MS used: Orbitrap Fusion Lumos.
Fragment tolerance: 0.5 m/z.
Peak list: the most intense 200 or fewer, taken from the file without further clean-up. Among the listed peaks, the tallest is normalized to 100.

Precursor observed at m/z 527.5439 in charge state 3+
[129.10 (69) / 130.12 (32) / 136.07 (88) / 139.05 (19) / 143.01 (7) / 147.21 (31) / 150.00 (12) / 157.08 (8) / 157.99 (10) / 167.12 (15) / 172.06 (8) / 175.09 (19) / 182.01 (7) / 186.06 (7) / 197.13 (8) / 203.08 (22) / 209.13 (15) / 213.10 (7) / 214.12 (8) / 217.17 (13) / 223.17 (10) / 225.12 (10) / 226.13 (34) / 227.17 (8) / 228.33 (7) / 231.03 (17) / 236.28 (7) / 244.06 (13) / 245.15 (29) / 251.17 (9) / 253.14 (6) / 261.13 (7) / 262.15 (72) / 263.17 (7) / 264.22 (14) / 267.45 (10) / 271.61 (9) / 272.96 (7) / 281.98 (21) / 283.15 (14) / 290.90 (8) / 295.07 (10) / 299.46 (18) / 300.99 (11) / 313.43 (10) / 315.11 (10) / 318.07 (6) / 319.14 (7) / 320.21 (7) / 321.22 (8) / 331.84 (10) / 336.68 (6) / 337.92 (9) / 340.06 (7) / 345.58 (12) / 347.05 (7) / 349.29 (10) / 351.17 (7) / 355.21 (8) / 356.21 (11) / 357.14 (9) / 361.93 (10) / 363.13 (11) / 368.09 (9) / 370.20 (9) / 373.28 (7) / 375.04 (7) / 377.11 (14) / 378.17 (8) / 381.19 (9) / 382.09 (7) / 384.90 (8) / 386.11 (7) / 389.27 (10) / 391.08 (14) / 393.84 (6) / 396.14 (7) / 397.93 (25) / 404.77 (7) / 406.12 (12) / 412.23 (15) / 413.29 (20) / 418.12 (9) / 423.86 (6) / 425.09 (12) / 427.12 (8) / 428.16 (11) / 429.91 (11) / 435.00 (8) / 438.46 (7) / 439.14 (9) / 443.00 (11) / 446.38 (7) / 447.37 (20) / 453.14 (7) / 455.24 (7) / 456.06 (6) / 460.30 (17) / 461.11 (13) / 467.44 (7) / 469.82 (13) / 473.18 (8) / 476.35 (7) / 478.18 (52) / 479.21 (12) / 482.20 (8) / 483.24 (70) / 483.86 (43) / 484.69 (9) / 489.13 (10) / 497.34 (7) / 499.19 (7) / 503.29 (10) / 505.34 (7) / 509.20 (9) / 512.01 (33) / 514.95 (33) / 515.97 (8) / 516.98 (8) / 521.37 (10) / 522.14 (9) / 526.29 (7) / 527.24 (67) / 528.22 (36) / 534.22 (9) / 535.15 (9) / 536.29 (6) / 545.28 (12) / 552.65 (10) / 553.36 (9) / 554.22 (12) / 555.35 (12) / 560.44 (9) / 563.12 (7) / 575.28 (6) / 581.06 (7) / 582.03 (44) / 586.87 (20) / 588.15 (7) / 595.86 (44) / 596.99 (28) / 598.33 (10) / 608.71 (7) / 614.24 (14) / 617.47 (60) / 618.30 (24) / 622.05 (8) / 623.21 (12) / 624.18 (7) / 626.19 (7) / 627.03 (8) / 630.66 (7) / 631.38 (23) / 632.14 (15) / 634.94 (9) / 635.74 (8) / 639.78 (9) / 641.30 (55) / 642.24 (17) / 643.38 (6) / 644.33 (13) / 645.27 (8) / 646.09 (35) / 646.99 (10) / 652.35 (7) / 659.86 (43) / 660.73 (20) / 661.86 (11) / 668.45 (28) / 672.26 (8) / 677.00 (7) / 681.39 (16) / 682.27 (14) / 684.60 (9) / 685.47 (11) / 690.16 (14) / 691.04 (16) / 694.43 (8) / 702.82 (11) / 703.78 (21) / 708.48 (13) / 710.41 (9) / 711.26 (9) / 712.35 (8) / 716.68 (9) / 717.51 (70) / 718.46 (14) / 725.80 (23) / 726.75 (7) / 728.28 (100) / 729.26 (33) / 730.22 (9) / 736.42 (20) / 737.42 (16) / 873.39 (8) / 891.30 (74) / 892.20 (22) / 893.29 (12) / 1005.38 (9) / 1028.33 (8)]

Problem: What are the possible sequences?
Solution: M[Oxidation]M[Oxidation]NGSHYSYSESR - firm, 99%

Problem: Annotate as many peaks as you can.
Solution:
mz,ion
728.28,y6
136.07,Imm-Y
891.30,y7
262.15,y2
717.51,y12++
641.30,y5
478.18,y4
595.86,b10++
514.95,y8++
729.26,y6 M+1
892.20,y7 M+1
703.78,b12++
586.87,y10++ or b10-H2O++
175.09,y1
642.24,y5 M+1
690.16,b6
391.08,y3 or b3-H2O
244.06,y2-H2O
623.21,y5-H2O
479.21,y4 M+1
345.58,b6++
295.07,b2
427.12,b7++
157.08,y1-H2O
1028.33,y8